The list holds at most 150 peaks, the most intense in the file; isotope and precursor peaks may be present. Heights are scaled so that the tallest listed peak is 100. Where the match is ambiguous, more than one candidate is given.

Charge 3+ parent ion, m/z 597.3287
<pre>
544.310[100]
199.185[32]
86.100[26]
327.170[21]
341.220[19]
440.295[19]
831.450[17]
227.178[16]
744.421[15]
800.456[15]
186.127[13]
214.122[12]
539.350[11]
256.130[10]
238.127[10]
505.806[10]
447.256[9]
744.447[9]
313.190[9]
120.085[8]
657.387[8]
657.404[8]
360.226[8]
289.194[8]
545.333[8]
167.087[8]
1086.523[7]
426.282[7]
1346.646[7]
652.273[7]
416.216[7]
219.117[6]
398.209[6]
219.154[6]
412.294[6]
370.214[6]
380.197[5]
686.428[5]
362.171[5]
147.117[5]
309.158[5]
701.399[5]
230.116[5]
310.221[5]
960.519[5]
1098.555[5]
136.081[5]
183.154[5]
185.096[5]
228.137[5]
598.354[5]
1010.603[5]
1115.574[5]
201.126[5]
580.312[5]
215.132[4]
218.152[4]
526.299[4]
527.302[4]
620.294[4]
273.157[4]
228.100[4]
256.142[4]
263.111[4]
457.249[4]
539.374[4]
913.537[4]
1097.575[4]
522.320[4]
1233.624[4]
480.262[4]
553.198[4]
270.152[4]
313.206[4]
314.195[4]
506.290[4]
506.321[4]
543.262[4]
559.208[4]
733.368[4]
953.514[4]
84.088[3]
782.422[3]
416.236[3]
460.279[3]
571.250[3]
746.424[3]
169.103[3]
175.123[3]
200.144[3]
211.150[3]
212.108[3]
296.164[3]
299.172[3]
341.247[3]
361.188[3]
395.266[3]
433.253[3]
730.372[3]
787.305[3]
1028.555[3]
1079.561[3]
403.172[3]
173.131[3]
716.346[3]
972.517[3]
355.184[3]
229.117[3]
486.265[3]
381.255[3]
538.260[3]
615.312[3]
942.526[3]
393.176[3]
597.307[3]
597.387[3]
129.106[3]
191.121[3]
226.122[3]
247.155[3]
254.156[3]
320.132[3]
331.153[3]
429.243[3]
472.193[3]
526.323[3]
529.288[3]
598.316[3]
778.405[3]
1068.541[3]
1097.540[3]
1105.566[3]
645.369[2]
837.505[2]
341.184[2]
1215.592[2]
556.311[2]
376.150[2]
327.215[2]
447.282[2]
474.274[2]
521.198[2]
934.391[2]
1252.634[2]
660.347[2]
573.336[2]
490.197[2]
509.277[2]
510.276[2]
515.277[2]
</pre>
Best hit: LINVVFDGTSSLPSAAAK
Confidence: 99%
Cleavages seen: 13 of 17 | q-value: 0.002 | Neutral mass: 1788.964 Da | Order not shown by the fragments: D7-T9, A17-K18
Fragment ions: 199.185: a(2) | 201.126: y(2)-NH3 | 215.132: y(5)-H2O++ | 218.152: y(2) | 227.178: b(2) | 230.116: SAA internal | 256.130: PSA internal | 289.194: y(3) | 313.190: NVV internal | 314.195: NVV internal isotope | 327.170: PSAA internal | 341.220: b(3) | 360.226: y(4) | 362.171: VFD internal | 412.294: a(4) | 416.236: y(9)++ | 429.243: y(5)-H2O | 440.295: b(4) | 447.256: y(5) | 486.265: y(11)-H2O++ | 522.320: b(5)-NH3 | 526.299: y(6)-H2O | 539.350: b(5) | 544.310: y(6) | 657.387: y(7) | 686.428: b(6) | 744.421: y(8) | 782.422: y(16)++ | 831.450: y(9) | 972.517: y(11)-NH3 | 1028.555: b(10)-H2O | 1086.523: y(12)-H2O | 1115.574: b(11)-H2O | 1233.624: y(13)-H2O

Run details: The origin of the sample is Schistosoma haematobium. Sample conditions: run type: fraction series; strain: Egyptian strain; extract: OFFGEL fraction, trypsin digest; fraction: 11. The peptides come from proteins digested with trypsin. Spectra from TripleTOF 5600.